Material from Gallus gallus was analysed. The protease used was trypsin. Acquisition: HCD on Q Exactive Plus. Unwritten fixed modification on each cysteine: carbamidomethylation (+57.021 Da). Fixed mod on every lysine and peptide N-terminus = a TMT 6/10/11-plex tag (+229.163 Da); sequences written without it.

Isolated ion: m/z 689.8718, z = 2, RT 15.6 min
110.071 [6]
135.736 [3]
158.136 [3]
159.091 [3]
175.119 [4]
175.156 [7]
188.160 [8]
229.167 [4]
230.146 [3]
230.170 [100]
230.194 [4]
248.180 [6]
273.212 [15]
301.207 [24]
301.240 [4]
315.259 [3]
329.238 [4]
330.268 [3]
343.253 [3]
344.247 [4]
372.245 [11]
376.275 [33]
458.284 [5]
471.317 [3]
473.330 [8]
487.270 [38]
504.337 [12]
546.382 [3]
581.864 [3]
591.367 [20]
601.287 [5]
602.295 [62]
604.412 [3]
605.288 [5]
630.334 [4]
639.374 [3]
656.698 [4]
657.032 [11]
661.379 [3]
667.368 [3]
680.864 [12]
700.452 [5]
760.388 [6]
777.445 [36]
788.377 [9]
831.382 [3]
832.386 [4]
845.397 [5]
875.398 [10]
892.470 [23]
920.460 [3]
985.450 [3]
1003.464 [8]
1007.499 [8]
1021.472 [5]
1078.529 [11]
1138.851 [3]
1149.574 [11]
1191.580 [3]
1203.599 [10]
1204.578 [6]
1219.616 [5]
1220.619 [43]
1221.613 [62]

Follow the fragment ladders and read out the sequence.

Precursor m/z 689.8718 at 2+ works out to 1377.729 Da neutral mass.

y series, C-terminal end first, starting from the mass of water plus a proton (19.018):
y1 376.275: +357.257 = K(+229.16)
y2 504.337: +128.062 = Q
y3 591.367: +87.030 = S
y4 777.445: +186.078 = W
y5 892.470: +115.025 = D
y6 1007.499: +115.029 = D
y7 1078.529: +71.030 = A
From: last y ion; to: whole peptide (MH+); difference: 300.21 = A with the terminal +229.16

The b ladder begins at 1.007 (a proton) and is read from the N-terminus:
b1 301.207: +300.200 = A with the terminal +229.16
b2 372.245: +71.038 = A
b3 487.270: +115.025 = D
b4 602.295: +115.025 = D
b5 788.377: +186.082 = W
b6 875.398: +87.021 = S
b7 1003.464: +128.066 = Q
(MH+ - H2O) less the final b ion: 357.26 = K(+229.16)

We match the spectrum to AADDWSQK, calculated mass 1377.729 Da.

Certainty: secure
Peak annotations: imm. W 159.091, tag ion 230.170, a1 273.212, b1 301.207, a2 344.247, b2 372.245, y1 376.275, b3 487.270, y2 504.337, y3 591.367, b4 602.295, precursor-H2O 2+ 680.864, y4 777.445, b5 788.377, b6 875.398, y5 892.470, b7-H2O 985.450, b7 1003.464, y6 1007.499, y7 1078.529